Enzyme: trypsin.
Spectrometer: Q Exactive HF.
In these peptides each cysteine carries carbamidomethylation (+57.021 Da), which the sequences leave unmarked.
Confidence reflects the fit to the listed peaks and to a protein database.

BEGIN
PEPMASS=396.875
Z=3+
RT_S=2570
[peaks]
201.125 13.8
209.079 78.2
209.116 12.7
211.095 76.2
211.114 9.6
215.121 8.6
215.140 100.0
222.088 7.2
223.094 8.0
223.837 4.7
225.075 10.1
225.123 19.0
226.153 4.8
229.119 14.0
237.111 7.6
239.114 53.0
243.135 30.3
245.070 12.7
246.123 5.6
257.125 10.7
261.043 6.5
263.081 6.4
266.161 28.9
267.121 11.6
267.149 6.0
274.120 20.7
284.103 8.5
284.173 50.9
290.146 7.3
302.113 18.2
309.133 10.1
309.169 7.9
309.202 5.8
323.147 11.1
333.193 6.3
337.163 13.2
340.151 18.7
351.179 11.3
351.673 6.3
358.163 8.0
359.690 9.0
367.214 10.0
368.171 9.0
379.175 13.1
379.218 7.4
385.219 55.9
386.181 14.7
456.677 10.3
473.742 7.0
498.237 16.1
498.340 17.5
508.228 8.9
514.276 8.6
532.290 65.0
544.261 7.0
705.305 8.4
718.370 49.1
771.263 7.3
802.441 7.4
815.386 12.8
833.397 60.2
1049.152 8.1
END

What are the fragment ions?
201.125 -> LD-CO internal, 215.140 -> a2, 225.123 -> b2-H2O, 229.119 -> LD internal, 239.114 -> TH internal, 243.135 -> b2, 266.161 -> y2-H2O, 267.149 -> y2-NH3, 274.120 -> DW-CO internal, 284.173 -> y2, 302.113 -> DW internal, 340.151 -> ELD-H2O internal, 358.163 -> ELD internal, 359.690 -> y5++, 367.214 -> y3-H2O, 368.171 -> FTH-H2O internal, 385.219 -> y3, 386.181 -> FTH internal, 473.742 -> y7++, 514.276 -> y4-H2O, 532.290 -> y4, 718.370 -> y5, 815.386 -> y6-H2O, 833.397 -> y6

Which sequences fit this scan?
IELDWFTHK
Confidence: almost certain
Next best: none close

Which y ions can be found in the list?
y2, y3, y4, y5, y6 and y7.

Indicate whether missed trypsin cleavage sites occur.
Zero missed sites.

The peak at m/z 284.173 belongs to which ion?
The ion observed at m/z 284.173 is y2. It represents the last 2 residues (HK), charge 1+.